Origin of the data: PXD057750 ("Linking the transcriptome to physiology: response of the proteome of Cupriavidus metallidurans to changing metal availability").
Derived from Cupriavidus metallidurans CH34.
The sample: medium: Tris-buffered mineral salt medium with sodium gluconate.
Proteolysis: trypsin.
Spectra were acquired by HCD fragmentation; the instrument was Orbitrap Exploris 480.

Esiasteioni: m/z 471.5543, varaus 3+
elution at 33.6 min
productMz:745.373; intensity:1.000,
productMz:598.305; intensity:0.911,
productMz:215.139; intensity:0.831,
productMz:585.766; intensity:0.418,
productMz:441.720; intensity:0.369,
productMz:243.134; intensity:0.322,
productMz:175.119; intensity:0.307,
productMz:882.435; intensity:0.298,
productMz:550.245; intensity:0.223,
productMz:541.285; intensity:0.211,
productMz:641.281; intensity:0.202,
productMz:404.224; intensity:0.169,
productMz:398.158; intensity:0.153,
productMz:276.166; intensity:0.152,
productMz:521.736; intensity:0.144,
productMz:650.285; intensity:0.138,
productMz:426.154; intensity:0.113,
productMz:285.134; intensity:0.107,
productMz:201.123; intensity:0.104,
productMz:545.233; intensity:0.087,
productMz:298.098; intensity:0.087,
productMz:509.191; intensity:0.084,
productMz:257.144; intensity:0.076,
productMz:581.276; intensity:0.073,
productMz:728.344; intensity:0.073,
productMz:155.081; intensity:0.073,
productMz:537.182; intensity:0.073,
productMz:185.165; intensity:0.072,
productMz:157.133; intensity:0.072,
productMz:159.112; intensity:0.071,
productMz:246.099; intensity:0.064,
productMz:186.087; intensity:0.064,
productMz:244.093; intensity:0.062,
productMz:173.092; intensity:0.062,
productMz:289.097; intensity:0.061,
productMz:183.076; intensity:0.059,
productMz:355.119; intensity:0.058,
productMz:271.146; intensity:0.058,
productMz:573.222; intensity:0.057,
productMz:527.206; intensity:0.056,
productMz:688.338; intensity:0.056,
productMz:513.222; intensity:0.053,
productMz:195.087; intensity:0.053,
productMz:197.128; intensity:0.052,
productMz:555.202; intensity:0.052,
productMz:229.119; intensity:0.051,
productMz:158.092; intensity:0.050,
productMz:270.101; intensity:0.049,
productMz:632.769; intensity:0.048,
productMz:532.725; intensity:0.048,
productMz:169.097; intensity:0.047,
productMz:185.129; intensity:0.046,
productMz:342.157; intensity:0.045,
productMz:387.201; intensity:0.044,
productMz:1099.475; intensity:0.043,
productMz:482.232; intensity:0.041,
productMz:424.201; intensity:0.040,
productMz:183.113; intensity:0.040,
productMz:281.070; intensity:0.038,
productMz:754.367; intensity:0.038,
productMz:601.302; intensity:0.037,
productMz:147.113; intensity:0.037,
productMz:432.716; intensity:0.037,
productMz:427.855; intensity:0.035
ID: LEAGC(cam)HFGHQTR (99%)
Mods: carbamidomethylation on C5
Elemental formula: C59H89N21O18S
Intensity explained: 76%
Bonds covered: 11 of 11
Protein: Small ribosomal subunit protein uS2 (rpsB, Q1LNF8)
Protein positions: 9-20
Residues whose order the peaks leave open: none
Peak labels:
  745.373 y6
  598.305 y5
  215.139 a2
  585.766 y10++
  441.720 y7++
  243.134 b2
  175.119 y1
  882.435 y7
  550.245 y9++
  541.285 y4
  641.281 y11-H2O++
  404.224 y3
  276.166 y2
  521.736 y8++
  650.285 y11++
  426.154 internal AGC(cam)H
  285.134 internal HF
  298.098 internal C(cam)H
  581.276 y5-NH3
  728.344 y6-NH3
  289.097 internal AGC(cam)
  355.119 internal GC(cam)H
  271.146 y4++
  195.087 internal GH
  158.092 y1-NH3
  270.101 internal C(cam)H-CO
  342.157 internal HFG
  387.201 y3-NH3
  1099.475 y9
  432.716 y7-H2O++